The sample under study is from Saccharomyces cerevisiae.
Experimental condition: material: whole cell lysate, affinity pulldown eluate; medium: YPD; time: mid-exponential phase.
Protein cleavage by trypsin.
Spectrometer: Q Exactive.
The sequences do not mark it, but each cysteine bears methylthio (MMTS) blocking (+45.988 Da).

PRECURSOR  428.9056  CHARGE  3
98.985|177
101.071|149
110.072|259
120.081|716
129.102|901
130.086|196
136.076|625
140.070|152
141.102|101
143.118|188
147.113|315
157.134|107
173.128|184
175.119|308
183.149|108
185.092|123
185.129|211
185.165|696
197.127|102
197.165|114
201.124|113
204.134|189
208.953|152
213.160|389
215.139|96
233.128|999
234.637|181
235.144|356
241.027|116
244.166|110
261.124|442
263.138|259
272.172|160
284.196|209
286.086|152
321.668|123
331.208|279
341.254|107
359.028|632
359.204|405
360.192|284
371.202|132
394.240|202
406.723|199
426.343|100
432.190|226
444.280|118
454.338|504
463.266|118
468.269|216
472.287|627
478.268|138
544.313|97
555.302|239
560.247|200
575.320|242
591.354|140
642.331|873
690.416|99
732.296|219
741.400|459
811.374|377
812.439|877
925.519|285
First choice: PYVIAVSSHGVR
Conf.: 0.99
Modifications: none; Monoisotopic mass: 1283.6986 Da; Precursor error: -2.8 ppm; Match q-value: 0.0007; Species: Saccharomyces cerevisiae; Residues the ladder does not order: P1-Y2, G10-V11
Matched peaks: 233.128 a2, 812.439 y8, 642.331 y6, 136.076 Imm-Y, 741.400 y7, 261.124 b2, 175.119 y1, 925.519 y9, 360.192 b3, 331.208 y3, 110.072 Imm-H, 555.302 y5, 468.269 y4, 284.196 internal VIA, 406.723 y8 2+, 234.637 y4 2+, 371.202 y7 2+, 321.668 y6 2+, 463.266 y9 2+, 544.313 b5